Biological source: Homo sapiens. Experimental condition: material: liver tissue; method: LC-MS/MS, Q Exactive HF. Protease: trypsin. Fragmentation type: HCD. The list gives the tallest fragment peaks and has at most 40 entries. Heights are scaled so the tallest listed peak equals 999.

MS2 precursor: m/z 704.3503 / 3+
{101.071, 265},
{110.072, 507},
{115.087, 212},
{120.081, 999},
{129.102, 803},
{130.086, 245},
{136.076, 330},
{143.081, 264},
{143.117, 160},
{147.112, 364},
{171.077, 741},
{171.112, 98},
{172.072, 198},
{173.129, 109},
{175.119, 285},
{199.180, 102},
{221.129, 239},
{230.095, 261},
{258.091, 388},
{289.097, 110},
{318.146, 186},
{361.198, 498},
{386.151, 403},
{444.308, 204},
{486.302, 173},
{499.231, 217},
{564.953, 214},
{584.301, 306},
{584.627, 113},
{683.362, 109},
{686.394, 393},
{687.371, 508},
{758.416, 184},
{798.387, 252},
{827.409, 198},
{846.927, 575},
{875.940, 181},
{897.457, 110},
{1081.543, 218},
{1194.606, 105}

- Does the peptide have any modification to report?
  Yes. To report: acetylation on the N-terminus and carbamidomethylation on C5.

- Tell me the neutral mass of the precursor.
  2110.029 Da, from (m/z − 1.00728) × 3.

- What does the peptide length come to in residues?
  18 residues.

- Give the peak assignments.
  101.07 is immonium Q; 110.07 is immonium H; 120.08 is immonium F; 129.10 is y1-H2O; 130.09 is y1-NH3; 143.08 is a1; 147.11 is y1; 171.08 is b1; 230.10 is int. PC(+57.02)-CO; 258.09 is int. PC(+57.02); 289.10 is int. C(+57.02)Q; 318.15 is b2; 386.15 is int. PC(+57.02)Q; 486.30 is y4; 499.23 is int. PC(+57.02)QL; 564.95 is y15+++; 687.37 is y6; 758.42 is y7; 798.39 is y14++; 846.93 is y15++; 897.46 is y16++; 1081.54 is y10; 1194.61 is y11

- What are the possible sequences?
  (+42.01)-QFTPC(+57.02)QLLADHANSPNKK
Match probability: 0.99
Other candidates: none close